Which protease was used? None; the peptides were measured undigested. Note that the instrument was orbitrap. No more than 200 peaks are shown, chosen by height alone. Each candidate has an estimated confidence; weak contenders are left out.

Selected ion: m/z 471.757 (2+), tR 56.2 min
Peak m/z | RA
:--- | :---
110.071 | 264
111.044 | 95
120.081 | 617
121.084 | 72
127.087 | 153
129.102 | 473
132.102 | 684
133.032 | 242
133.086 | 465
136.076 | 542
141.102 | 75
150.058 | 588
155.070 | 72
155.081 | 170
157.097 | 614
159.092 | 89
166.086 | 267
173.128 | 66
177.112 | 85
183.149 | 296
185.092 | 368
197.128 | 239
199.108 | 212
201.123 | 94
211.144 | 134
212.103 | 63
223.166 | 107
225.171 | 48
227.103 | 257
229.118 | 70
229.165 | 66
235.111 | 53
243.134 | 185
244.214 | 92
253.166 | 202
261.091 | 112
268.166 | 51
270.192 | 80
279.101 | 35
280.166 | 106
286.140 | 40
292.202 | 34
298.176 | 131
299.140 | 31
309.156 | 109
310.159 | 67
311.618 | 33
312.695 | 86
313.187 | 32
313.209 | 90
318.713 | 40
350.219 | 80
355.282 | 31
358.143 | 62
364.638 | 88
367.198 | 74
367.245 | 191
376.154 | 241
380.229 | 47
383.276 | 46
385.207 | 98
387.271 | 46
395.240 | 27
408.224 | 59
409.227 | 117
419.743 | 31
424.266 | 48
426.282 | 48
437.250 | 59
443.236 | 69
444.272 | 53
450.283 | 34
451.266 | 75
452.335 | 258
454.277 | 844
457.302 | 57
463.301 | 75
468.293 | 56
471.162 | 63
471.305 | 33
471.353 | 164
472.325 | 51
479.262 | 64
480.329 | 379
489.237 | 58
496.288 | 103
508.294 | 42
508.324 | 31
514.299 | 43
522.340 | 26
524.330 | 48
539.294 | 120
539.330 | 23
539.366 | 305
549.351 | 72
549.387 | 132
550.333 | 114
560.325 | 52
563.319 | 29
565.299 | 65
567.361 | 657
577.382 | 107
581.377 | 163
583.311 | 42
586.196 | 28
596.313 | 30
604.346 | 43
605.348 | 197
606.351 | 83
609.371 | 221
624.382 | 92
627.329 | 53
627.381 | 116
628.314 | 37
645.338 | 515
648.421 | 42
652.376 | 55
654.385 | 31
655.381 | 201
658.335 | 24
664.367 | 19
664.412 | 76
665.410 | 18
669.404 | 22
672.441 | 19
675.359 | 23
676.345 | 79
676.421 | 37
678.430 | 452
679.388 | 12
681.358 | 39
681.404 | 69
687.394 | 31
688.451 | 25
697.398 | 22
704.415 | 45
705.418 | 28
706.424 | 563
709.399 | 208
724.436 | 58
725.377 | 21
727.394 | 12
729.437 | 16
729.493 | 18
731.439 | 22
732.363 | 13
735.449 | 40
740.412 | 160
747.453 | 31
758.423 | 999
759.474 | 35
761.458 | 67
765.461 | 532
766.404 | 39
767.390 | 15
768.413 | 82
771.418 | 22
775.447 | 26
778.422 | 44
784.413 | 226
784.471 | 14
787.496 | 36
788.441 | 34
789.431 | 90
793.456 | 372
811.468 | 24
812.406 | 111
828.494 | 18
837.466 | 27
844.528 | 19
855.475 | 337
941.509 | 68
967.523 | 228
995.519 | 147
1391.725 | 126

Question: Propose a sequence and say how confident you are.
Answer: SPIRLPEM
Confidence: 0.99

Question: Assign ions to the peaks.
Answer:
ion	m/z
y1 +M	150.058
y2 +E	279.101
y3 +P	376.154
y4 +L	489.237
y5 +R	645.338
y6 +I	758.423
y7 +P	855.475
b2 +SP	185.092
b3 +I	298.176
b4 +R	454.277
b5 +L	567.361
b6 +P	664.412
b7 +E	793.456
y2-H2O	261.091
y3-H2O	358.143
y5-H2O	627.329
y5-NH3	628.314
y6-H2O	740.412
y7-H2O	837.466
b3-H2O	280.166
b4-NH3	437.250
b5-H2O	549.351
b5-NH3	550.333
b7-H2O	775.447
a2	157.097
a4	426.282
a5	539.366
a7	765.461
int(PIR)	367.245
int(IRL)	383.276
int(PIRL)	480.329
int(RLPE)	496.288
int(PIRLP)	577.382
int(PIRLPE)	706.424
b6 iso1	665.410

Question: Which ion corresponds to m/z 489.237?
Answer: What appears at m/z 489.237 is y4, namely the last 4 residues (LPEM), charge 1+.

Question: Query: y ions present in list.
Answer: y1, y2, y3, y4, y5, y6 and y7.

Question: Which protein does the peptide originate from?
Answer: 1-phosphatidylinositol 3-phosphate 5-kinase (PIKFYVE, Q9Y2I7), residues 1714 to 1721.

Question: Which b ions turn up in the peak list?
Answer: b2, b3, b4, b5, b6 and b7.